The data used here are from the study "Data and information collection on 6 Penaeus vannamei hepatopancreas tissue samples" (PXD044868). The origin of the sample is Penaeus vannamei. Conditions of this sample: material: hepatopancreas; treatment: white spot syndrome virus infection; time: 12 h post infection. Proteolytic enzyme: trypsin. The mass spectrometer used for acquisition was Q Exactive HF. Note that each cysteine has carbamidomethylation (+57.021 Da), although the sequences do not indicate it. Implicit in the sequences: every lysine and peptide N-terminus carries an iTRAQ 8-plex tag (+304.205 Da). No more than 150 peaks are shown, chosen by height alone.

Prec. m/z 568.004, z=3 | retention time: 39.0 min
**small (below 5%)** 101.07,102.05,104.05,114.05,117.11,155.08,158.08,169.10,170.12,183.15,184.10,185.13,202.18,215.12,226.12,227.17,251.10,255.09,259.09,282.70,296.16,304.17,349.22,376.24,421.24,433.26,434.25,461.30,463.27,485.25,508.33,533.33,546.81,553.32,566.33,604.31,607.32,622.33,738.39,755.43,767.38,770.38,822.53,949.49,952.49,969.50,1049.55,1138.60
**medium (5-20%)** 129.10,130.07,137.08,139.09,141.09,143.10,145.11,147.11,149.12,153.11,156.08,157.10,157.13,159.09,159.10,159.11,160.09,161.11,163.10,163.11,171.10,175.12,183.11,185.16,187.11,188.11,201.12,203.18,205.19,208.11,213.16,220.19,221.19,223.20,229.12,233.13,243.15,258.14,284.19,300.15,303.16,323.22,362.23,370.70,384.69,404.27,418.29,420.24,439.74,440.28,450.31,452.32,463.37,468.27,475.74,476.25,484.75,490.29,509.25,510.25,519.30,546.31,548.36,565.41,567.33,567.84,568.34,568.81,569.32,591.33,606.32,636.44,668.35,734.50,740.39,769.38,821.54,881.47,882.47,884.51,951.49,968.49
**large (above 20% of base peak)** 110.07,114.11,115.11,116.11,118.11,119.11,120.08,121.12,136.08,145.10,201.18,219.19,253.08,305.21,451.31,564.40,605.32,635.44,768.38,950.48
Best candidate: GQDYISVAIK [99%]
Modifications: only the fixed ones
Monoisotopic mass: 1700.9922 Da
Share of listed intensity explained: 49%
Backbone bonds with an ion: 9 of 9
Protein: Putative basement membrane-specific heparan sulfate proteoglycan core protein isoform X11 (C7M84_005268, A0A3R7SUV3)
Species: Penaeus vannamei
Order taken from the database: none
Peak assignments:
101.07	imm. Q
114.11	reporter
115.11	reporter
116.11	reporter
117.11	reporter
118.11	reporter
119.11	reporter
121.12	reporter
136.08	imm. Y
137.08	imm. Y isotope
258.14	internal SVA
282.70	y(2)++
284.19	internal VAI
362.23	b(1)
451.31	y(1)
452.32	y(1) isotope
490.29	b(2)
564.40	y(2)
605.32	b(3)
606.32	b(3) isotope
607.32	b(3) 2nd isotope
635.44	y(3)
636.44	y(3) isotope
734.50	y(4)
740.39	a(4)
768.38	b(4)
769.38	b(4) isotope
770.38	b(4) 2nd isotope
821.54	y(5)
822.53	y(5) isotope
881.47	b(5)
882.47	b(5) isotope
950.48	b(6)-H2O
951.49	b(6)-H2O isotope
952.49	b(6)-H2O 2nd isotope
968.49	b(6)
1049.55	b(7)-H2O
1138.60	b(8)